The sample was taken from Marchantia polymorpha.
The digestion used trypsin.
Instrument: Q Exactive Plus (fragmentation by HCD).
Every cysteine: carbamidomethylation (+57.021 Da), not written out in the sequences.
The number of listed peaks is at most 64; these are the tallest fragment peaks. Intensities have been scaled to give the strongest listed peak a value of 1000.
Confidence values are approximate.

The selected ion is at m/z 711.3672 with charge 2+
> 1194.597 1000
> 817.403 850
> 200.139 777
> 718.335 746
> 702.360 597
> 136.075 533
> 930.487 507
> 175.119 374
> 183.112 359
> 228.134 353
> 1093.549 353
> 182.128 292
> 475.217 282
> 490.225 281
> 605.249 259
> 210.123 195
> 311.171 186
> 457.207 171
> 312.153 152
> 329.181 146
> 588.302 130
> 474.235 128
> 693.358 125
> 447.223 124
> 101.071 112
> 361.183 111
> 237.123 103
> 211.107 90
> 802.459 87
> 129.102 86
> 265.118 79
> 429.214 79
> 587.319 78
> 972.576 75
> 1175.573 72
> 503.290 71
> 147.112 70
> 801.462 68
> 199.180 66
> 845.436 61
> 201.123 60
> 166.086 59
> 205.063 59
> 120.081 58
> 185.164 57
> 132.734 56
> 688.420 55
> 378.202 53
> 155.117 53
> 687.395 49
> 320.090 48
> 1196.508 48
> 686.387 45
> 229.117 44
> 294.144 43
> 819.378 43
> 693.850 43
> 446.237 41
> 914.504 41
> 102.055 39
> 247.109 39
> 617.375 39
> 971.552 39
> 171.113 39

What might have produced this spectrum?
QVTYLVLDEADR
Certainty: confident
Other candidates: n/a

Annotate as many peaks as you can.
a1: 101.07
E immonium: 102.06
Y immonium: 136.08
y1: 175.12
VT-H2O internal: 183.11
a2: 200.14
VT internal: 201.12
b2-H2O: 210.12
b2-NH3: 211.11
b2: 228.13
LD internal: 229.12
TY-CO internal: 237.12
TY-H2O internal: 247.11
TY internal: 265.12
b3-H2O: 311.17
b3-NH3: 312.15
b3: 329.18
y3: 361.18
TYL internal: 378.20
b4-H2O: 474.24
b4-NH3: 475.22
y4: 490.23
b5-H2O: 587.32
b5-NH3: 588.30
y5: 605.25
b6-H2O: 686.39
precursor-H2O^2: 702.36
y6: 718.34
y7: 817.40
b8-H2O: 914.50
y8: 930.49
y9: 1093.55
y10: 1194.60

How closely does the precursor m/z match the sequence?
The theoretical value, m/z 711.3672, yields a relative error of 0.0 ppm.

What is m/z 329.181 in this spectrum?
It is b3 at m/z 329.181: the first 3 residues (QVT), charge 1+.